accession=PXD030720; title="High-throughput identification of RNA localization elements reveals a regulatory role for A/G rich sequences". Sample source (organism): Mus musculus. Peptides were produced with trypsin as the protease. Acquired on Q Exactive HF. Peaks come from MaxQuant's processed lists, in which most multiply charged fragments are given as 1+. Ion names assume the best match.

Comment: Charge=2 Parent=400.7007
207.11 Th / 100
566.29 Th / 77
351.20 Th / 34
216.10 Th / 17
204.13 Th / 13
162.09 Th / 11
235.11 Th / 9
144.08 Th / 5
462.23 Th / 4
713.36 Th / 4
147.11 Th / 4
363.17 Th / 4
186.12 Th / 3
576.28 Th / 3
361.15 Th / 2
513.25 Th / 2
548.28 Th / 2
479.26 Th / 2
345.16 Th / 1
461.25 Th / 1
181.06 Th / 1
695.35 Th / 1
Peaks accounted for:
- a(2), 207.11
- y(5), 566.29
- y(3), 351.20
- int(SQ), 216.10
- y(2), 204.13
- b(2), 235.11
- y(4)-NH3, 462.23
- y(6), 713.36
- y(1), 147.11
- int(FSQ), 363.17
- y(2)-H2O, 186.12
- y(5)-H2O, 548.28
- y(4), 479.26
- int(FSQ-H2O), 345.16
- y(4)-H2O, 461.25
- y(6)-H2O, 695.35
Interpretation: SFSQFGK
Assignment confidence: secure
Close rivals: none close
Modifications: none; Molecular formula: C37H53N9O11; Calculated monoisotopic mass: 799.3865 Da; Precursor mass error: +0.5 ppm; Share of listed intensity explained: 92%; Cleavages seen: 6 of 6; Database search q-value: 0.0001; From protein: Heterogeneous nuclear ribonucleoprotein Q (Syncrip, Q7TMK9); Order not shown by the fragments: none